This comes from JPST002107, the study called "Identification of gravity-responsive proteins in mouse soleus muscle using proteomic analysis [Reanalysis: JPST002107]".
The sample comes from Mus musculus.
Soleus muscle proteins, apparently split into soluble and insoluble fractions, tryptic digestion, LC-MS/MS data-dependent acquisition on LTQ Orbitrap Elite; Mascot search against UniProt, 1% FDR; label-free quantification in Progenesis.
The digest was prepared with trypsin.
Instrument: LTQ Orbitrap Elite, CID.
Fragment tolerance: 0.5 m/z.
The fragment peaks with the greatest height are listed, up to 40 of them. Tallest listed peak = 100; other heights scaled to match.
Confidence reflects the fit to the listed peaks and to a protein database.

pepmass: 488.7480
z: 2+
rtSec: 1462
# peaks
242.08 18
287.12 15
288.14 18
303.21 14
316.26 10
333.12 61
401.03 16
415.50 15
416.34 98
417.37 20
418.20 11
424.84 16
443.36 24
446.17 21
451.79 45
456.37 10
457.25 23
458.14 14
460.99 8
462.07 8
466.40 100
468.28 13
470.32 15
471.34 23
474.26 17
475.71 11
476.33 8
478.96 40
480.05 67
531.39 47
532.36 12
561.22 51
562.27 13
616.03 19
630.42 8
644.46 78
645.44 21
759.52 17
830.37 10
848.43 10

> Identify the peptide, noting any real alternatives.
  [Carbamidomethyl]-C[Carbamidomethyl]DIDIRK: 90%

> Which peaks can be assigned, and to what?
y3 = 416.34; y5 = 644.46; parent-H2O++ = 480.05; b2 = 333.12; b4 = 561.22; y4 = 531.39; y5 isotope = 645.44; b3 = 446.17; y3 isotope = 417.37; y6 = 759.52; y2 = 303.21; b4 isotope = 562.27; y4 isotope = 532.36; b6 = 830.37

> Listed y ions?
y2, y3, y4, y5 and y6.

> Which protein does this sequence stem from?
Actin, alpha skeletal muscle (Acta1, P68134), residues 287 to 293; number of other genes with the same peptide: 4.

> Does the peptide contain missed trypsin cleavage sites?
1 missed: after R6.

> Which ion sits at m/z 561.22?
m/z 561.22 is identified as b4, representing the first 4 residues (CDID), charge 1+.